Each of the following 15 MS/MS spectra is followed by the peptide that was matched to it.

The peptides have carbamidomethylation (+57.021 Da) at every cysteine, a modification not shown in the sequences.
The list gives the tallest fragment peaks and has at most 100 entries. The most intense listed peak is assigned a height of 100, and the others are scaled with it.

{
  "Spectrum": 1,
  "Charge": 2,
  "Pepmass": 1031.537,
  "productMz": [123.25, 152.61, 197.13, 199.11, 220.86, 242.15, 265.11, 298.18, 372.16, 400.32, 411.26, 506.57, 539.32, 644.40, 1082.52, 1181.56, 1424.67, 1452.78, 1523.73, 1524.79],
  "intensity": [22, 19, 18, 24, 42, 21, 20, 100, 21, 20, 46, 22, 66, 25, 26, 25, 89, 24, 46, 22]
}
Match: TPVLQVGADVYCDTALIAR (90%)
Modifications: only the fixed ones
Backbone bonds with an ion: 7 of 18
Peak identities:
mz,ion
298.18,b3
1424.67,y13
539.32,b5
1523.73,y14
411.26,b4
1082.52,y9
644.40,y6
199.11,b2
242.15,int. LQ
197.13,int. PV

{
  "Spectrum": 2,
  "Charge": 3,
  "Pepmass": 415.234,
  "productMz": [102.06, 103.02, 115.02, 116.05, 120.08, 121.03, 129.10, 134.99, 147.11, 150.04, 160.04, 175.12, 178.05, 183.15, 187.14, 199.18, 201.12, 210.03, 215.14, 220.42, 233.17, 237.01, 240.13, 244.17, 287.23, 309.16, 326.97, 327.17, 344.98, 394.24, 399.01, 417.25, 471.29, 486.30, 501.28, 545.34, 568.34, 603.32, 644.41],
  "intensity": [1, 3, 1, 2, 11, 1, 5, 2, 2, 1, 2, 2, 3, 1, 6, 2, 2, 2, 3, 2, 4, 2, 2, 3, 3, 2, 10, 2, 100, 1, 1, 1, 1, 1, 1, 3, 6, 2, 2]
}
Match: LEEDIVKLER (90%)
Modifications: none
Backbone bonds with an ion: 5 of 9
Peak identities:
mz,ion
215.14,a2
545.34,y4
175.12,y1
644.41,y5
102.06,immonium E
417.25,y3
501.28,y8++

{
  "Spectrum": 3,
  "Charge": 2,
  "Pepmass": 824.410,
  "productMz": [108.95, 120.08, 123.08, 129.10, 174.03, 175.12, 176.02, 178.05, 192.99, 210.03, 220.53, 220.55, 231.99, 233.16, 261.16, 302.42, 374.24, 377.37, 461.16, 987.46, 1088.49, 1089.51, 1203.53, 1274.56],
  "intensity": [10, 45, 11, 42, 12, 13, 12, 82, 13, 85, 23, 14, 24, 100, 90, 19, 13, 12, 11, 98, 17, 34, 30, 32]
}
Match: FIIADTPGHEQYTR (90%)
Modifications: none
Backbone bonds with an ion: 6 of 13
Peak identities:
mz,ion
233.16,a2
987.46,y8
261.16,b2
120.08,immonium F
1274.56,y11
1203.53,y10
1088.49,y9
175.12,y1
374.24,b3

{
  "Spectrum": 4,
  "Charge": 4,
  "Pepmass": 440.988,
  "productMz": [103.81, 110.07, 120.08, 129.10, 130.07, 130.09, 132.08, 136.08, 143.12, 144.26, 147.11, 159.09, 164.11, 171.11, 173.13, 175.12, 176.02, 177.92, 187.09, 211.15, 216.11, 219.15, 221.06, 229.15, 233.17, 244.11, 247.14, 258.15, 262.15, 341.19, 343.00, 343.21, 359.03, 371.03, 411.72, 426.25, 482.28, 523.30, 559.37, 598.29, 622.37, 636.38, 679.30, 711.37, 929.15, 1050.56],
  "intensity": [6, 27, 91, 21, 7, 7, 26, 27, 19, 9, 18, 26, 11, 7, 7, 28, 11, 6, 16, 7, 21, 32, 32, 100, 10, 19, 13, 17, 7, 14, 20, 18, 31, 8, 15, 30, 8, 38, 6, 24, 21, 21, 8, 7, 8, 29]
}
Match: RTPADGLLDWHRPAR (99%)
Modifications: none
Backbone bonds with an ion: 8 of 14
Peak identities:
mz,ion
426.25,b4
1050.56,y8
175.12,y1
110.07,immonium H
159.09,immonium W
598.29,b6
636.38,y5
343.21,y3
258.15,b2
411.72,y6++
482.28,y4-NH3
711.37,b7

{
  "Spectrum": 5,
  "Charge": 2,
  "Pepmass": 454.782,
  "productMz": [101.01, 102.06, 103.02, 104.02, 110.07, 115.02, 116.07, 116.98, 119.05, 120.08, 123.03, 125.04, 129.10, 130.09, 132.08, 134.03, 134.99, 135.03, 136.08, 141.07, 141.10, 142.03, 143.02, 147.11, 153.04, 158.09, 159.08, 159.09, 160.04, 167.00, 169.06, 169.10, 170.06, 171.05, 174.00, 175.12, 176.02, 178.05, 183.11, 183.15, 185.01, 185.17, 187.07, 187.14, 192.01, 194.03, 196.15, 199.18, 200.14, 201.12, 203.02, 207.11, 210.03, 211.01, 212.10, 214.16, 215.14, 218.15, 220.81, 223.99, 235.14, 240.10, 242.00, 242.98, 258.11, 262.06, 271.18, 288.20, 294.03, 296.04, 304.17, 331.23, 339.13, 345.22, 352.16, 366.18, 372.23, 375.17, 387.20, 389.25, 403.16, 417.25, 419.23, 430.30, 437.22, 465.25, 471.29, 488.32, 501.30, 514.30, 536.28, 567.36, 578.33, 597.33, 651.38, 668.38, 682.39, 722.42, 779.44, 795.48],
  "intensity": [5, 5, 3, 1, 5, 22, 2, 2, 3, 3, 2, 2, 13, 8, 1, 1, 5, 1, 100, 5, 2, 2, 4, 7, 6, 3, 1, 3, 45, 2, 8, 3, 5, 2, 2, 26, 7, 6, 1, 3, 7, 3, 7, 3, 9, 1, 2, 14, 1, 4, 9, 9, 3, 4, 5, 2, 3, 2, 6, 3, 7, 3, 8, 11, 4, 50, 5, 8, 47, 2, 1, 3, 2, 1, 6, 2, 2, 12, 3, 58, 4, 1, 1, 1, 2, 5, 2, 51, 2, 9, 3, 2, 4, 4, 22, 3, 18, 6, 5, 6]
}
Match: LLDHVLAK (90%)
Modifications: none
Backbone bonds with an ion: 7 of 7
Peak identities:
mz,ion
682.39,y6
199.18,a2
129.10,y1-H2O
130.09,y1-NH3
147.11,y1
795.48,y7
110.07,immonium H
578.33,b5
201.12,y2-NH3
331.23,y3
567.36,y5
218.15,y2
430.30,y4
200.14,y2-H2O

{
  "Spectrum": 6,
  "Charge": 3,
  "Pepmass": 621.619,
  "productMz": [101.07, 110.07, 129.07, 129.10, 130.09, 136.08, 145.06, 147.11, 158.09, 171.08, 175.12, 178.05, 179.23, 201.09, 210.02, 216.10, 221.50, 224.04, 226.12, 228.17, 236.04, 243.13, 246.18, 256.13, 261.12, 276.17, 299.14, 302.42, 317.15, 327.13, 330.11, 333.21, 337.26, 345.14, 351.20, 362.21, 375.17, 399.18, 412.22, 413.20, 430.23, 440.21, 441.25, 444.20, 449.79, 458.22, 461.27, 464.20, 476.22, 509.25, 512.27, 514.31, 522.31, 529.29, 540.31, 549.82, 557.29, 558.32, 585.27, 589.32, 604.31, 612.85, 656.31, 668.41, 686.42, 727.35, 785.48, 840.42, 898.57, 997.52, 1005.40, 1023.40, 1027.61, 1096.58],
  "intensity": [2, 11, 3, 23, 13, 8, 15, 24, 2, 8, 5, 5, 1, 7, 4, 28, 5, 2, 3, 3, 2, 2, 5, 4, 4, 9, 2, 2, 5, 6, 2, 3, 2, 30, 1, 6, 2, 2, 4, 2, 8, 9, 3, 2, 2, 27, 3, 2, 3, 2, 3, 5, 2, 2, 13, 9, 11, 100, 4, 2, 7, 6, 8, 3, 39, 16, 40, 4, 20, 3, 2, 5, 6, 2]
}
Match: YYHSDAQSAIAAGHDTR (90%)
Modifications: none
Backbone bonds with an ion: 8 of 16
Peak identities:
mz,ion
727.35,y7
110.07,immonium H
276.17,y2
136.08,immonium Y
656.31,y6
327.13,b2
175.12,y1
1023.40,b9
840.42,y8
585.27,y5
299.14,a2
1005.40,b9-H2O
158.09,y1-NH3
464.20,b3
101.07,immonium Q

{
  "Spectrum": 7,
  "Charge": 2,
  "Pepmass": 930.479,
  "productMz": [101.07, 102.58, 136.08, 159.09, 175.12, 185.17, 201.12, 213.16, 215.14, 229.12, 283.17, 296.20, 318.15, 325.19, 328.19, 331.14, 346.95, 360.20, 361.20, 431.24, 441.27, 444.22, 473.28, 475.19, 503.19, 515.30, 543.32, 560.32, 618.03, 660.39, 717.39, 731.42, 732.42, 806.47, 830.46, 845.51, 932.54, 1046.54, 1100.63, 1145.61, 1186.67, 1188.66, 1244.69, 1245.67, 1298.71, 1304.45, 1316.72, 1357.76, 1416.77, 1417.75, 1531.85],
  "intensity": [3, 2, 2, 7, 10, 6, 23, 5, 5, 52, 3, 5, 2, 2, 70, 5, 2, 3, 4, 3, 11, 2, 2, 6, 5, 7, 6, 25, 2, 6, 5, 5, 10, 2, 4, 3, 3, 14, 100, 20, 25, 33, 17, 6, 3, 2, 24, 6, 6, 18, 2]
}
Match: GDSGWIVVDTLTTPATAR (90%)
Modifications: none
Backbone bonds with an ion: 8 of 17
Peak identities:
mz,ion
1145.61,y11
1244.69,y12
1046.54,y10
175.12,y1
515.30,y5
159.09,immonium W
1357.76,y13
475.19,a5
717.39,y7
503.19,b5
830.46,y8

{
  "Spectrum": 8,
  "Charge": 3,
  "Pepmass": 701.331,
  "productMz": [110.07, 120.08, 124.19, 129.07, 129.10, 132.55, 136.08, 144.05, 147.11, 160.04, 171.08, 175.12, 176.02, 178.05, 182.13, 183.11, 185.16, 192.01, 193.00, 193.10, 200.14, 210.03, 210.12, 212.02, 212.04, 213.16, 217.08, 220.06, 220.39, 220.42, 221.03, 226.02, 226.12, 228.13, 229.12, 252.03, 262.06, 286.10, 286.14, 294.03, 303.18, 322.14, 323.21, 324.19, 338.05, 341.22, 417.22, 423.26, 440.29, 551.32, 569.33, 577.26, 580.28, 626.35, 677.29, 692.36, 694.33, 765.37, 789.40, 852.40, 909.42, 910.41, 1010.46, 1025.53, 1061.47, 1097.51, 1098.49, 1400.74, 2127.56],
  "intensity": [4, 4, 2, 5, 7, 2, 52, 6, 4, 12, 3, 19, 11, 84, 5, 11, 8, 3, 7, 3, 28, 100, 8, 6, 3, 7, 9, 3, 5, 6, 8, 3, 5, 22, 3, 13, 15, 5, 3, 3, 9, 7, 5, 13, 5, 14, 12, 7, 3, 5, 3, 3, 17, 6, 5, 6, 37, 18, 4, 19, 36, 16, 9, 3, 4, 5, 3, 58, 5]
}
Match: QVIVEGYTDSTGSANYNQR (99%)
Modifications: none
Backbone bonds with an ion: 16 of 18
Peak identities:
mz,ion
136.08,immonium Y
694.33,y5
909.42,y8
200.14,a2
228.13,b2
852.40,y7
175.12,y1
765.37,y6
580.28,y4
341.22,b3
324.19,b3-NH3
417.22,y3
1010.46,y9
303.18,y2
217.08,int. TD
185.16,int. VI-CO
210.12,b2-H2O
213.16,int. VI
423.26,b4-NH3
322.14,int. GYT
626.35,b6
1097.51,y10
677.29,y5-NH3
323.21,b3-H2O
551.32,b5-H2O
789.40,b7
569.33,b5
229.12,int. VE
286.14,int. VEG
440.29,b4

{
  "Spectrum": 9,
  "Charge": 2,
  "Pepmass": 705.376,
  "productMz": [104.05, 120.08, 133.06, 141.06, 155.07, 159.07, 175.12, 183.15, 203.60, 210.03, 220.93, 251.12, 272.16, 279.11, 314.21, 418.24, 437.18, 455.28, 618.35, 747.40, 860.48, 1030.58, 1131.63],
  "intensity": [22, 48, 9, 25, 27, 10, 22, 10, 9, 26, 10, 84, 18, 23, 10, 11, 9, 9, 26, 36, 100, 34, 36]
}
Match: MFTGIIESIGSVR (99%)
Modifications: none
Backbone bonds with an ion: 8 of 12
Peak identities:
mz,ion
860.48,y8
251.12,a2
120.08,immonium F
747.40,y7
1131.63,y11
1030.58,y10
618.35,y6
279.11,b2
175.12,y1
104.05,immonium M
272.16,int. TGI
418.24,y4
437.18,b4

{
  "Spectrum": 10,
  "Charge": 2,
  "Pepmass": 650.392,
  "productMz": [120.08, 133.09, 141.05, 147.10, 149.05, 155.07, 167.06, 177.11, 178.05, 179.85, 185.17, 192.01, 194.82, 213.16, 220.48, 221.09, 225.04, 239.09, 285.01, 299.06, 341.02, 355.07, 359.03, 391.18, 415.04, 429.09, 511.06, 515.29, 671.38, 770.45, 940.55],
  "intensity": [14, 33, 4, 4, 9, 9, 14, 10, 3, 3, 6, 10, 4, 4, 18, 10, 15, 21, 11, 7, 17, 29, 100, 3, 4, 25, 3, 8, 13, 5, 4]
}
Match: VLFGLVGVPVSGR (90%)
Modifications: none
Backbone bonds with an ion: 5 of 12
Peak identities:
mz,ion
120.08,immonium F
671.38,y7
515.29,y5
185.17,a2
770.45,y8
940.55,y10
213.16,b2

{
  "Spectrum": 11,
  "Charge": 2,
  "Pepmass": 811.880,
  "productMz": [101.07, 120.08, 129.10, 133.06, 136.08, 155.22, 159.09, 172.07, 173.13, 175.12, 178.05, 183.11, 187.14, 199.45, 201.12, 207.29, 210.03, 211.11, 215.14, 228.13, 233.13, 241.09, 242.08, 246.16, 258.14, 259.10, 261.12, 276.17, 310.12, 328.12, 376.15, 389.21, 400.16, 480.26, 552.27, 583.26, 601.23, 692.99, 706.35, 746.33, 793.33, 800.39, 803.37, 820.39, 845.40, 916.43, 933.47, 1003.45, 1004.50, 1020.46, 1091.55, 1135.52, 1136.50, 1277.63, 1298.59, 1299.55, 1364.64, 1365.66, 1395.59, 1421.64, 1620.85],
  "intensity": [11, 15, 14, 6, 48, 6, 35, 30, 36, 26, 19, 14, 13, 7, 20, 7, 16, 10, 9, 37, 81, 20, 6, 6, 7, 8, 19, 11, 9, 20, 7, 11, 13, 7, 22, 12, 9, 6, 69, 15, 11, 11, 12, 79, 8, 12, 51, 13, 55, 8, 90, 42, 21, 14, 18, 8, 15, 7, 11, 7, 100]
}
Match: NGSSWSAINPEYAAR (99%)
Modifications: none
Backbone bonds with an ion: 11 of 14
Peak identities:
mz,ion
1091.55,y10
820.39,y7
706.35,y6
1004.50,y9
933.47,y8
136.08,immonium Y
228.13,int. IN
159.09,immonium W
172.07,b2
175.12,y1
241.09,b3-H2O
328.12,b4-H2O
1364.64,y12
1277.63,y11
803.37,b8
601.23,b6-H2O
259.10,b3
480.26,y4
246.16,y2
242.08,b3-NH3

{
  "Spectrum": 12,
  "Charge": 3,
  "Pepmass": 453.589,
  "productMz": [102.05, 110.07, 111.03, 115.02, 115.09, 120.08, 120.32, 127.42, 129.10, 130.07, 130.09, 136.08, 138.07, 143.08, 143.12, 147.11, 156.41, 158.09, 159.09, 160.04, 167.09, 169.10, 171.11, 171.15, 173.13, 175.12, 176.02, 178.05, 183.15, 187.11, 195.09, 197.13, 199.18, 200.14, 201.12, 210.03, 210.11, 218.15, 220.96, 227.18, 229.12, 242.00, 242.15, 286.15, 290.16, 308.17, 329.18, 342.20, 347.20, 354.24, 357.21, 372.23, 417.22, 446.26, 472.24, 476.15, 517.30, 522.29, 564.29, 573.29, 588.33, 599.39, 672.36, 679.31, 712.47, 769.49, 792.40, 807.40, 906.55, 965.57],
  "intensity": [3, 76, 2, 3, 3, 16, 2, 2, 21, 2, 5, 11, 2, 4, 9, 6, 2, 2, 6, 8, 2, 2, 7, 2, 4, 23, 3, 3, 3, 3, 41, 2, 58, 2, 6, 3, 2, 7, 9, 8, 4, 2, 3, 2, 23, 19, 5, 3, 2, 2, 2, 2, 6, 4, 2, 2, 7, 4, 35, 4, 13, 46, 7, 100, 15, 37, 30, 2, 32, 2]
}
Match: VTKEDVVAAVEAK (90%)
Modifications: none
Backbone bonds with an ion: 9 of 12
Peak identities:
mz,ion
129.10,y1-H2O
588.33,y6
517.30,y5
218.15,y2
672.36,b6
147.11,y1
201.12,b2
329.18,y3-H2O
130.09,y1-NH3
446.26,y4
573.29,b5
173.13,a2
102.05,immonium E
200.14,y2-H2O
347.20,y3

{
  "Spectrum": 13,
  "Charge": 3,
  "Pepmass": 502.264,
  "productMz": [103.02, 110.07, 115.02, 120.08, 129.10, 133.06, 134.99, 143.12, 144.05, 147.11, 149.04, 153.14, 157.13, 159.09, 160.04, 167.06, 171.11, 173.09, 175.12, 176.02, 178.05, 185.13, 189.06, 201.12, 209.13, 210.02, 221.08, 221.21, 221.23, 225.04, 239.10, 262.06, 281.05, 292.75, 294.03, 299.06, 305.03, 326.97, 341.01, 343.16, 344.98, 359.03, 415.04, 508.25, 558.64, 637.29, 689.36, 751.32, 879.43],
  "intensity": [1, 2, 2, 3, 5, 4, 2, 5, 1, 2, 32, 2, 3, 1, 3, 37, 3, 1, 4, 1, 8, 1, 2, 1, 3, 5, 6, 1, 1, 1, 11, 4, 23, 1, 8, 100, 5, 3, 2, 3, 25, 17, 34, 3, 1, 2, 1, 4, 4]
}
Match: VAIDNLKNEGFER (90%)
Modifications: none
Backbone bonds with an ion: 6 of 12
Peak identities:
mz,ion
143.12,a2
879.43,y7
175.12,y1
751.32,y6
171.11,b2
508.25,y4
120.08,immonium F
637.29,y5

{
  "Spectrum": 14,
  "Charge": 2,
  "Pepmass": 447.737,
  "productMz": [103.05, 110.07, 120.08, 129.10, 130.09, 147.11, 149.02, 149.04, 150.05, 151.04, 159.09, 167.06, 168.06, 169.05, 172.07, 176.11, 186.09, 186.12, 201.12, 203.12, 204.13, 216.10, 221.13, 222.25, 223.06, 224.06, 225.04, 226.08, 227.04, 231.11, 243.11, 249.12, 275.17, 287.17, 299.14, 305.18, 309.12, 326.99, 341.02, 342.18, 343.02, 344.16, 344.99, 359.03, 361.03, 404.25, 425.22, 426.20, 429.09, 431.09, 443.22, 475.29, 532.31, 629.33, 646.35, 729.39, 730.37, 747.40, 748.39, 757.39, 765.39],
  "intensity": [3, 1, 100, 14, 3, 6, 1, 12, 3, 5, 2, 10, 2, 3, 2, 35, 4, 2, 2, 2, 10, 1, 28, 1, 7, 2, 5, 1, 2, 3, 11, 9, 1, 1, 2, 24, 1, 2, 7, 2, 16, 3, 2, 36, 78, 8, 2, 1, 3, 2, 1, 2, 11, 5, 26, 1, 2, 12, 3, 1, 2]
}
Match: FTNGAVTGK (99%)
Modifications: none
Backbone bonds with an ion: 8 of 8
Peak identities:
mz,ion
120.08,immonium F
221.13,a2
646.35,y7
305.18,y3
129.10,y1-H2O
747.40,y8
532.31,y6
243.11,int. NGA
204.13,y2
249.12,b2
404.25,y4
147.11,y1
629.33,y7-NH3
231.11,b2-H2O
344.16,int. TNGA
130.09,y1-NH3
172.07,int. NG
186.12,y2-H2O
730.37,y8-NH3
201.12,int. VT
342.18,int. NGAV
475.29,y5
216.10,int. TN
287.17,y3-H2O
729.39,y8-H2O

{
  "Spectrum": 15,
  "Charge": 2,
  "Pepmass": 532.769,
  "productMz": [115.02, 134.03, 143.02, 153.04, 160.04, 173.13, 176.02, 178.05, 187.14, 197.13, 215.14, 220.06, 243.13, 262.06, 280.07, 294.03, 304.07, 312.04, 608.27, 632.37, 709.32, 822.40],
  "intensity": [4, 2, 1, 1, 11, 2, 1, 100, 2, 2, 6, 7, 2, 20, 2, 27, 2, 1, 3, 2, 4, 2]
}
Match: ELLTSMQDK (90%)
Modifications: none
Backbone bonds with an ion: 3 of 8
Peak identities:
mz,ion
215.14,a2
709.32,y6
608.27,y5
822.40,y7
243.13,b2

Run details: The protease used was trypsin. For these measurements the instrument was Orbitrap Fusion. Charge deconvolution was applied to those fragments whose charge was readable.